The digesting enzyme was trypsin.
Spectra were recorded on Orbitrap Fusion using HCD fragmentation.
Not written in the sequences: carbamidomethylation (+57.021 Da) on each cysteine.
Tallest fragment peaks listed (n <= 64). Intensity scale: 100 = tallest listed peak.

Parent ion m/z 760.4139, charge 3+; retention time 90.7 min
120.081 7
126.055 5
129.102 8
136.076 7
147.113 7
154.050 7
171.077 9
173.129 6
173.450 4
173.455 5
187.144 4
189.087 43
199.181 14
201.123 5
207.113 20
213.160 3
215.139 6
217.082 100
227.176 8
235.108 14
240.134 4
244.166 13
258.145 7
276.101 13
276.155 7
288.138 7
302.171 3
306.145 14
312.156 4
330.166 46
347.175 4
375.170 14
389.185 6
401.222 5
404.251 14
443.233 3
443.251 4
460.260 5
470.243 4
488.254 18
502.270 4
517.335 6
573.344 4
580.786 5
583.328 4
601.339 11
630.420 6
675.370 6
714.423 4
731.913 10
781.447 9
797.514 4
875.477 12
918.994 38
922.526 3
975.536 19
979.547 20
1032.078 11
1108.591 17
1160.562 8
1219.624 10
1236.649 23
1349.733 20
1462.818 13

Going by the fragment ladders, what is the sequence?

The precursor has m/z 760.4139 and charge 3+, which gives a neutral mass of 2278.220 Da.

y ladder from the C-terminus, baseline water + proton = 19.018:
y1 147.113: +128.095 = K
y2 276.155: +129.042 = E
y3 404.251: +128.096 = K
y4 517.335: +113.084 = L/I
y5 630.420: +113.085 = L/I
y7 922.526: +292.106 = a gap that fits E + Y (order open)
y8 979.547: +57.021 = G
y9 1108.591: +129.044 = E
y10 1236.649: +128.058 = Q
y11 1349.733: +113.084 = L/I
y12 1462.818: +113.085 = L/I
Last y ion to whole peptide (MH+): 816.41 = residues not identified by this step

The b ladder begins at 1.007 (a proton) and is read from the N-terminus:
b2 217.082: +216.075 = a gap that fits D + T, or E + S (order open)
b3 330.166: +113.084 = L/I
b4 443.251: +113.085 = L/I

The complement of y 1462.818 lies 374.17 from b 443.251: residues not identified by this step

Together the steps give [216.075]LL[374.17]LLQEG[292.106]LLKEK, with each open stretch written as its mass. Each L may be isoleucine.

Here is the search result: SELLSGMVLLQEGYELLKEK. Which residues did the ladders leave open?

The gap of 216.075 is SE, calculated 216.075.
The gap of 374.17 is SGMV, calculated 374.162.
The gap of 292.106 is YE, calculated 292.106.
Whole peptide: calculated 2278.213 Da, measured 2278.220.

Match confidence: confident
Fragment matches: 217.082 (b2), 330.166 (b3), 189.087 (a2), 918.994 (y16++), 1236.649 (y10), 1349.733 (y11), 979.547 (y8), 975.536 (y17++), 1108.591 (y9), 375.170 (int SGMV), 404.251 (y3), 199.181 (int LL-CO), 276.101 (int SGM), 1462.818 (y12), 875.477 (y15++), 1032.078 (y18++), 1219.624 (y10-NH3), 731.913 (y12++), 781.447 (y13++), 129.102 (y1-H2O), 227.176 (int LL), 258.145 (y2-H2O), 288.138 (int GMV), 276.155 (y2), 147.113 (y1), 136.076 (immonium Y), 630.420 (y5), 517.335 (y4), 173.129 (int LS-CO), 389.185 (int LSGM), 675.370 (y11++), 201.123 (int LS), 401.222 (int GMVL), 312.156 (b3-H2O), 443.251 (b4), 922.526 (y7), 302.171 (a3), 213.160 (int VL)